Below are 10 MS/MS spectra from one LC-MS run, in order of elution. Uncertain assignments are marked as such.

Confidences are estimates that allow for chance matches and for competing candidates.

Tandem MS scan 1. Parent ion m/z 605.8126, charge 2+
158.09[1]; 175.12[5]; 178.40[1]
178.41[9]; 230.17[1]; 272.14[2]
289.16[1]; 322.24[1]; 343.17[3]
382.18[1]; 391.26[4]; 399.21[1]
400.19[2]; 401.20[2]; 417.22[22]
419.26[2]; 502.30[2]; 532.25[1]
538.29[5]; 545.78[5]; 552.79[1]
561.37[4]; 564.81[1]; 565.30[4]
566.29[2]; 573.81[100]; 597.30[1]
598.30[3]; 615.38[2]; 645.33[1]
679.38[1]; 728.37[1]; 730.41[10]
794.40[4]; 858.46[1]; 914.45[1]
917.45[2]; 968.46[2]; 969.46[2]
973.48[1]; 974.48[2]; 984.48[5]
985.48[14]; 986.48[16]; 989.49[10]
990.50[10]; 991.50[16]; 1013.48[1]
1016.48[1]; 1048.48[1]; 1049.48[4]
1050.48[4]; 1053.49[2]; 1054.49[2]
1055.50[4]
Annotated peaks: 175.12 y1; 289.16 y2; 532.25 y4; 645.33 y5; 566.29 b2; 679.38 b3; 158.09 y1-NH3; 272.14 y2-NH3; 400.19 y3-H2O; 728.37 y6-H2O; 538.29 a2; 597.30 p-NH3++
Top hit: (tmtpro)-C(cam)TLNENR (35%)
Neutral mass: 1209.611 Da

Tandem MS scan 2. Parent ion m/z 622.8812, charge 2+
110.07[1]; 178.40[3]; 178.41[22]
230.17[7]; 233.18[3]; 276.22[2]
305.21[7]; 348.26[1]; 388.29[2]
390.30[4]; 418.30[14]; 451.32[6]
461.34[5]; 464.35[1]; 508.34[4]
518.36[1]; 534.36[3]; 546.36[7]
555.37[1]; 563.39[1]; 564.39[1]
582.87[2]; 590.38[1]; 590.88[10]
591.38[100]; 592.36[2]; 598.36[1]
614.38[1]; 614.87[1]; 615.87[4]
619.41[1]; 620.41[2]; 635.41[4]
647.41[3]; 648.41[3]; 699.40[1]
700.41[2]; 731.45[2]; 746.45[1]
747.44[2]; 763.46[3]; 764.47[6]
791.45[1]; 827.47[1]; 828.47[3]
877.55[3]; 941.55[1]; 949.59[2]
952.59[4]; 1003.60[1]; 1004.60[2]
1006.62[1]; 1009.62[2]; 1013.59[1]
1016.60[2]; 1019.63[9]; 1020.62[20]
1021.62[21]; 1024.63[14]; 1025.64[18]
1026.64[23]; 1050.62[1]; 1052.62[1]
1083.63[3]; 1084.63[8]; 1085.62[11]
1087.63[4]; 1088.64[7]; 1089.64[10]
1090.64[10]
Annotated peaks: -
Top hit: none found
Neutral mass: 1243.748 Da

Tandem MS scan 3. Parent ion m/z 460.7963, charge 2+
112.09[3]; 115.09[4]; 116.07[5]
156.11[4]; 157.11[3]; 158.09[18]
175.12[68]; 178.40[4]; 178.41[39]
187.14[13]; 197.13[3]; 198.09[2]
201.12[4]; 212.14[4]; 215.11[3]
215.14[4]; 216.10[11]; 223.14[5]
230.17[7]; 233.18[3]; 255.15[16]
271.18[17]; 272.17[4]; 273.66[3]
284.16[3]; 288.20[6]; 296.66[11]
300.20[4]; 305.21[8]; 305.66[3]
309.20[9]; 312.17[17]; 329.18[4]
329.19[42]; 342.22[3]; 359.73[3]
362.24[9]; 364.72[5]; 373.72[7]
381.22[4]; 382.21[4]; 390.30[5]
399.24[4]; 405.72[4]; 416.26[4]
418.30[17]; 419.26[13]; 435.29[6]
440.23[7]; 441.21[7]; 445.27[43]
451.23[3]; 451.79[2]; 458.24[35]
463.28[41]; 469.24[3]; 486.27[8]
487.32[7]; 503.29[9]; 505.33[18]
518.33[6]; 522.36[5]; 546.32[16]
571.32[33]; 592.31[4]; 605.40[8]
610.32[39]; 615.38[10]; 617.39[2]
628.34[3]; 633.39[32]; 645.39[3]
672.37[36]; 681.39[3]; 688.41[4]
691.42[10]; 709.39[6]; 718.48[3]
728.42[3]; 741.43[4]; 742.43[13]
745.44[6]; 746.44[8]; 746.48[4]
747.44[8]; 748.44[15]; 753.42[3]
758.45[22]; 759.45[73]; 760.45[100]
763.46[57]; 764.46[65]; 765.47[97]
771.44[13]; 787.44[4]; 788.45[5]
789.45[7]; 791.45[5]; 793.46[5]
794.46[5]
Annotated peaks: -
Top hit: no reliable match
Neutral mass: 919.578 Da

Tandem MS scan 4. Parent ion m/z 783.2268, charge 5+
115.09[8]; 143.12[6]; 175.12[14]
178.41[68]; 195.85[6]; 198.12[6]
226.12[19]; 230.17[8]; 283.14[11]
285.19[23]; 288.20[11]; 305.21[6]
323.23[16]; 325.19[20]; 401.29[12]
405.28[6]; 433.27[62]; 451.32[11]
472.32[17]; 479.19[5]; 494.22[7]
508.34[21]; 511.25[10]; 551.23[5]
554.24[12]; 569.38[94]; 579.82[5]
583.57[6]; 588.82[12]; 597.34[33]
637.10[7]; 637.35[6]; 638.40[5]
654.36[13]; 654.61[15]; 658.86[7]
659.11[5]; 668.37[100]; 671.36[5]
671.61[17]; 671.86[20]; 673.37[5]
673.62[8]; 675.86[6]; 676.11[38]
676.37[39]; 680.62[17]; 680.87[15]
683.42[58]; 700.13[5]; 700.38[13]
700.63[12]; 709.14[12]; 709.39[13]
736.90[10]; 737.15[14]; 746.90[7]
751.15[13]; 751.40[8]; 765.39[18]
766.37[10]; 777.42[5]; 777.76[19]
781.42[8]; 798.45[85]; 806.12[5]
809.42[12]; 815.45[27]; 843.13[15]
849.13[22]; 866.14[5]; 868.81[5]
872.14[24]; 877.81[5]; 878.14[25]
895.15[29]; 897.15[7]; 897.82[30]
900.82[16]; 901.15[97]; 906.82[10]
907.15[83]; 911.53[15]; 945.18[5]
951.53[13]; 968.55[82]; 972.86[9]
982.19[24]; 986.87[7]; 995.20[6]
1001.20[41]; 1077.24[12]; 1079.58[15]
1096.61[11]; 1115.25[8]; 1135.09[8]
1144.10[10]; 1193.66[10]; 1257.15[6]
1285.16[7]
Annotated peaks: -
Top hit: unidentified
Neutral mass: 3911.098 Da

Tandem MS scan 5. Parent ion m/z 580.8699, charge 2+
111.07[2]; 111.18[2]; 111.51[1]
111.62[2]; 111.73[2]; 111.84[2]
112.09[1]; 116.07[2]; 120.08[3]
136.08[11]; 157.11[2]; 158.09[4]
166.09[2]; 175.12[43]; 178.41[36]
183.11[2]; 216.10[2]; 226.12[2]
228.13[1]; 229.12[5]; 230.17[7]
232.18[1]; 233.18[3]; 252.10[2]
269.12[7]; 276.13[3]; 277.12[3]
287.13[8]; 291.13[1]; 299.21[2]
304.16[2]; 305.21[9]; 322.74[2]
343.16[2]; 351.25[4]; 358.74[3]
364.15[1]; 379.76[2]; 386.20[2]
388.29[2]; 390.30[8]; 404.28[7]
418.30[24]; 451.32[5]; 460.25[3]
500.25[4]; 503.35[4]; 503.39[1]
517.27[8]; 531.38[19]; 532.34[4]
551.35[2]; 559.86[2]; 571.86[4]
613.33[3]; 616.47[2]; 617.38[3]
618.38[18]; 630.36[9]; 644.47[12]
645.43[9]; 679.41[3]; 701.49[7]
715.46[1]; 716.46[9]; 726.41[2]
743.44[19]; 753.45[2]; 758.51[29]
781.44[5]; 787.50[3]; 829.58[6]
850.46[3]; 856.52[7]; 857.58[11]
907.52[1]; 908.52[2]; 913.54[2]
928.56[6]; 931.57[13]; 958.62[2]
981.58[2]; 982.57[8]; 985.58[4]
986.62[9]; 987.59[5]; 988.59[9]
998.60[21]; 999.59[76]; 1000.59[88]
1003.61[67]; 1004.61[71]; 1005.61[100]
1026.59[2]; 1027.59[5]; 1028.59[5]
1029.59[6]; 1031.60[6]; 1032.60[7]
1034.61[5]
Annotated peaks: 175.12 y1; 460.25 y4; 517.27 y5; 630.36 y6; 743.44 y7; 418.30 b1; 531.38 b2; 644.47 b3; 701.49 b4; 986.62 b7; 157.11 y1-H2O; 158.09 y1-NH3; 500.25 y5-NH3; 613.33 y6-NH3; 726.41 y7-NH3; 390.30 a1; 503.39 a2; 616.47 a3; 958.62 a7; 571.86 p-H2O++; 112.09 imm(R-NH3); 305.21 tag ion
Top hit: (tmtpro)-LLIGLGDR (55%); or (tmtpro)-LLIGGLDR (10%)
The order of two neighbouring residues is in doubt.
Neutral mass: 1159.725 Da

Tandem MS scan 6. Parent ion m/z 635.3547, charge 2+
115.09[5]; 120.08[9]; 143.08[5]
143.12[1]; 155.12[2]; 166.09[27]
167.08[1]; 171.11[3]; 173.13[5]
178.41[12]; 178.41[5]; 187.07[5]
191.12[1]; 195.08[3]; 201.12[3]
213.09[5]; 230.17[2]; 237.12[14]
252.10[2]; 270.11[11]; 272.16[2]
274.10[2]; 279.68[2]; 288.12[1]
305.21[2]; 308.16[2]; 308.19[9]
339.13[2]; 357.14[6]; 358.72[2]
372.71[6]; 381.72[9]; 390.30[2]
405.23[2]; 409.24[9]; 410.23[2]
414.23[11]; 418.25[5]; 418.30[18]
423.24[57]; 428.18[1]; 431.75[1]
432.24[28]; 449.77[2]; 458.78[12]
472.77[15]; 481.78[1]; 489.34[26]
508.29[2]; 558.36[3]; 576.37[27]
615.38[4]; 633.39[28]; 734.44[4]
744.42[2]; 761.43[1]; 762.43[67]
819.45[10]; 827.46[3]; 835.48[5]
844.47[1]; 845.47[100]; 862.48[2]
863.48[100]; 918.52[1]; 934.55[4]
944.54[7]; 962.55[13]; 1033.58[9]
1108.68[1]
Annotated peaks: -
Top hit: no reliable match
Neutral mass: 1268.695 Da

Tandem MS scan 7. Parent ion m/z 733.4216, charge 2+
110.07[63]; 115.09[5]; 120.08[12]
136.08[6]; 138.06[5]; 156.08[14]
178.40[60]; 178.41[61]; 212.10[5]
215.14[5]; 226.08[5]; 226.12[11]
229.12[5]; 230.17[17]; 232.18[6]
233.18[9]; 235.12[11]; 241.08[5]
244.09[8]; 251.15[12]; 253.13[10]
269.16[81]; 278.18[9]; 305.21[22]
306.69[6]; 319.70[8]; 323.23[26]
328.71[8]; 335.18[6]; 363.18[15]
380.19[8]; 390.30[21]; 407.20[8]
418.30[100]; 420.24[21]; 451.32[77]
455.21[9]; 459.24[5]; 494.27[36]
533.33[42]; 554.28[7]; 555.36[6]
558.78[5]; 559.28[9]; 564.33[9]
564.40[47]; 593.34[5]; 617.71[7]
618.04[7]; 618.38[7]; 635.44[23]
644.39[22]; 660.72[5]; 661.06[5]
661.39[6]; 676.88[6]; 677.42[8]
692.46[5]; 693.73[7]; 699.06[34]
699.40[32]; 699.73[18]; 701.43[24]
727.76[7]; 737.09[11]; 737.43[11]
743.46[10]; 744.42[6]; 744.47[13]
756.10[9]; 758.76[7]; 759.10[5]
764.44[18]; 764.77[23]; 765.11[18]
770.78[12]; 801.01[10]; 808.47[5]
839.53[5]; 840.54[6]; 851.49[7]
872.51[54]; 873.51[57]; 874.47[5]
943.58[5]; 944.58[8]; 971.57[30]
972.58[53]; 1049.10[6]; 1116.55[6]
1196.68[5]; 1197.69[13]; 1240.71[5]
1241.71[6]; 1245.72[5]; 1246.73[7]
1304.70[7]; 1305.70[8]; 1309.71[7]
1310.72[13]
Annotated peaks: -
Top hit: unidentified
Neutral mass: 1464.829 Da

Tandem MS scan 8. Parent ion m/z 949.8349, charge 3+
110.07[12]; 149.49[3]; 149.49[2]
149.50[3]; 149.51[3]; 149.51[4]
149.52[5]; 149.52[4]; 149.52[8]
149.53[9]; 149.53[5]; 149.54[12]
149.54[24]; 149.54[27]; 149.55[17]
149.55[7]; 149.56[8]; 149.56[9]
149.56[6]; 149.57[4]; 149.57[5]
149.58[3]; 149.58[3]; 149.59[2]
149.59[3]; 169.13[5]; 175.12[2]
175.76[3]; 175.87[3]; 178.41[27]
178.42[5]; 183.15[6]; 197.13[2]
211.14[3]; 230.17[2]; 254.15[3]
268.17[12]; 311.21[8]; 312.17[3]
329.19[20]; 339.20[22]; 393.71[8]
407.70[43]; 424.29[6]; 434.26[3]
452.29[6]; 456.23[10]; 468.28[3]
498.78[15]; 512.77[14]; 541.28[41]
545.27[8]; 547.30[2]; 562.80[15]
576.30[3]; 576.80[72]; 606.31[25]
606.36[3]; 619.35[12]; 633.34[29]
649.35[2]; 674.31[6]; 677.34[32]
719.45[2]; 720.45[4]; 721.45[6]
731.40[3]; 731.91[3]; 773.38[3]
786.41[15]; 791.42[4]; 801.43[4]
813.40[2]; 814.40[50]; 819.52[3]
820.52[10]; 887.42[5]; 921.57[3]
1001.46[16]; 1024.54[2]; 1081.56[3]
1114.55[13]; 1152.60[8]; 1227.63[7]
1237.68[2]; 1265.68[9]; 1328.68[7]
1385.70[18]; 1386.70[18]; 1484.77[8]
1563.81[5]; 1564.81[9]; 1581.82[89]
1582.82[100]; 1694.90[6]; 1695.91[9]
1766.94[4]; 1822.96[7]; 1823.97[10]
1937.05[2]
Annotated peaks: -
Top hit: unidentified
Neutral mass: 2846.483 Da
Several fragments fit a peptide of similar m/z: (tmtpro)-EGDAHPLGALPVGTLINNVESEPGR (3+, m/z 949.50): 175.12 y1; 329.19 y3; 545.27 y5; 606.31 b3; 674.31 y6; 677.34 b4; 773.38 y7; 814.40 b5; 887.42 y8; 1001.46 y9; 1024.54 b7; 1081.56 b8; 1114.55 y10; 1152.60 b9; 1227.63 y11; 1265.68 b10; 1328.68 y12; 1385.70 y13; 1484.77 y14; 1581.82 y15; 1694.90 y16; 1822.96 y18

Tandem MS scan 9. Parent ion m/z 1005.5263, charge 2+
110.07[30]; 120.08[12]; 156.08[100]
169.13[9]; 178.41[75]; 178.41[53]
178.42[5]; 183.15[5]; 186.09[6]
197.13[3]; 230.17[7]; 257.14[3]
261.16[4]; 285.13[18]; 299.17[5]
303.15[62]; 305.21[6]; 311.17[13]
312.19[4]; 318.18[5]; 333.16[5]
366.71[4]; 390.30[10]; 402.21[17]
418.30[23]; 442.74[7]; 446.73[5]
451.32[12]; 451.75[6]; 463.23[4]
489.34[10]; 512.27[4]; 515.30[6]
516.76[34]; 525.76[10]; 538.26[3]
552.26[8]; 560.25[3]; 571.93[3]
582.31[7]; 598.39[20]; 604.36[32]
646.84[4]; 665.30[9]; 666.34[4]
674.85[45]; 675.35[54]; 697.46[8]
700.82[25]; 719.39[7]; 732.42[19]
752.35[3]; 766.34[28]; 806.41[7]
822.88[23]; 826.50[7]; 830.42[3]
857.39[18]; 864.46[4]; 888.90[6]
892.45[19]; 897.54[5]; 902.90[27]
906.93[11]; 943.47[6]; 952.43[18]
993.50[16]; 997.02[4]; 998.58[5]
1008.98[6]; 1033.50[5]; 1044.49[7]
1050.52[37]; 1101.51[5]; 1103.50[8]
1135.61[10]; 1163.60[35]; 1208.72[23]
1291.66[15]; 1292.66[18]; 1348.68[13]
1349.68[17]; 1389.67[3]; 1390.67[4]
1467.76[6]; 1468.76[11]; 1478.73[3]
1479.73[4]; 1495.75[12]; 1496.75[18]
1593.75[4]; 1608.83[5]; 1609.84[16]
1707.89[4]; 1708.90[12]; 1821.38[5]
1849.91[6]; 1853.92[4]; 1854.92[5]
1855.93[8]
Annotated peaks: -
Top hit: none found
Neutral mass: 2009.038 Da

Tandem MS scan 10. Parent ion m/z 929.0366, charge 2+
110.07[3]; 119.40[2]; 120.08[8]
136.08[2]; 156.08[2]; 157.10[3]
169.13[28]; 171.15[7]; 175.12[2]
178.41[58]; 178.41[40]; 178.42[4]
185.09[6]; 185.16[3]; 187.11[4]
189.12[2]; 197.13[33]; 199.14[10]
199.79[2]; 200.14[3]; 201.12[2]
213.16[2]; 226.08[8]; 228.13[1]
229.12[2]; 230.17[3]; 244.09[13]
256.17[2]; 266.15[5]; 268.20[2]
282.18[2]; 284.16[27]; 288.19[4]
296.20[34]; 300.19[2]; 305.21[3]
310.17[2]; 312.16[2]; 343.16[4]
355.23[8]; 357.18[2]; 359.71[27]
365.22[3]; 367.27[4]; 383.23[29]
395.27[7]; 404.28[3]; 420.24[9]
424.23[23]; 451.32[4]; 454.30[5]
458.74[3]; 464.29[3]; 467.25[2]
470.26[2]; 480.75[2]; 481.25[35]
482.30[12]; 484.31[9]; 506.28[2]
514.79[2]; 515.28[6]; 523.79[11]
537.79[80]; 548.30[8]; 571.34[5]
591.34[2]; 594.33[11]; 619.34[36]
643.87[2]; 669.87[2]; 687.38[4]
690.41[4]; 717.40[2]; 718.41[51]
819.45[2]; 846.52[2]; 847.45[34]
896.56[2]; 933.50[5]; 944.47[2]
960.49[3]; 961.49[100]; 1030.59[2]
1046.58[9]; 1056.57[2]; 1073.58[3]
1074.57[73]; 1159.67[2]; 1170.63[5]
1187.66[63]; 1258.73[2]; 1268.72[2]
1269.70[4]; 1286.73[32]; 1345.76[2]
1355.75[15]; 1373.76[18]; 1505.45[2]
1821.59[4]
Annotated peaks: -
Top hit: unknown
Neutral mass: 1856.059 Da

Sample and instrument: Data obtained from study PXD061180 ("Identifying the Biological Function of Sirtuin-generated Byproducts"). The biological material was derived from Homo sapiens. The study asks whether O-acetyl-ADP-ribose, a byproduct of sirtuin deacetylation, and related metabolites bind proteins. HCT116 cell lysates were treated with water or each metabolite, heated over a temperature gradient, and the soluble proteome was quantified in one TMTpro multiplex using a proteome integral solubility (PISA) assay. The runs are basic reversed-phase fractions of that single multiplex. Proteins were proteolysed with trypsin. Data were collected with HCD fragmentation on Orbitrap Fusion Lumos.